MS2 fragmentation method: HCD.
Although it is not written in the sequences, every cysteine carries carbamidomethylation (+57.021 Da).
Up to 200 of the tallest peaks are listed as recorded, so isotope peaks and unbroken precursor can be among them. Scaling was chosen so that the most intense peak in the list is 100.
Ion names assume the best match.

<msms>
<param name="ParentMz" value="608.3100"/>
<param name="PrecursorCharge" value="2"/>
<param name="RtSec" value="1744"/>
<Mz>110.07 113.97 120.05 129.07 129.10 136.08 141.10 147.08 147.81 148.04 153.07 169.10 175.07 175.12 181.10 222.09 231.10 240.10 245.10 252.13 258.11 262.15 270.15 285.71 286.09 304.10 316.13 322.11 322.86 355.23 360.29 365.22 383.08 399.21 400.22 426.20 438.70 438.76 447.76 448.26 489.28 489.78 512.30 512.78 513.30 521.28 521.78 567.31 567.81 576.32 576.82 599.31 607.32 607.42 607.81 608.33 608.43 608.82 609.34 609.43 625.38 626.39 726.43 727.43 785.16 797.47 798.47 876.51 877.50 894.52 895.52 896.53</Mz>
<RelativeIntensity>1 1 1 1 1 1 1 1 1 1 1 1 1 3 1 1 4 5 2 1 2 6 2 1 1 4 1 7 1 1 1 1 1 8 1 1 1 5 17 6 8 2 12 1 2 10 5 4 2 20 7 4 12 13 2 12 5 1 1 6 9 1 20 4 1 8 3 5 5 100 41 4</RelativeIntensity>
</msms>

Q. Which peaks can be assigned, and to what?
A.
* 894.52 = y(8)
* 895.52 = y(8) isotope
* 726.43 = y(6)
* 576.32 = precursor-64^2+
* 447.76 = y(8)^2+
* 512.30 = y(4)
* 521.28 = y(9)^2+
* 625.38 = y(5)
* 489.28 = y(9)-64^2+
* 399.21 = y(3)
* 797.47 = y(7)
* 576.82 = precursor-64^2+ isotope
* 322.11 = b(3)
* 448.26 = y(8)^2+ isotope
* 262.15 = y(2)
* 876.51 = y(8)-18
* 521.78 = y(9)^2+ isotope
* 438.76 = y(8)-18^2+
* 896.53 = y(8) 2nd isotope
* 304.10 = b(3)-18
* 727.43 = y(6) isotope
* 599.31 = precursor-18^2+
* 175.12 = y(1)
* 489.78 = y(9)-64^2+ isotope
* 258.11 = b(3)-64
* 245.10 = int M(ox)P
* 513.30 = y(4) isotope
* 270.15 = int PAT
* 175.07 = b(2)
* 626.39 = y(5) isotope
* 110.07 = imm(H)
* 141.10 = int PA-28
* 252.13 = int PAT-18
* 426.20 = b(5)-64
* 316.13 = int M(ox)PA
* 169.10 = int PA
* 147.08 = a(2)

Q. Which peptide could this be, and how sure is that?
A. SSM(ox)PATLLHSR
Reliability: highly likely

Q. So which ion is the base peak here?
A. At m/z 894.52: y(8), corresponding to the last 8 residues (PATLLHSR), charge 1+.

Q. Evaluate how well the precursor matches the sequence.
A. With a calculated m/z of 608.3112, the error comes to -1.9 ppm.

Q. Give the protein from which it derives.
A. KN motif and ankyrin repeat domain-containing protein 4 (KANK4, Q5T7N3), residues 163 to 173.

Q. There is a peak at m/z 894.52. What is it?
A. Identity of m/z 894.52: y(8) - the last 8 residues (PATLLHSR), charge 1+.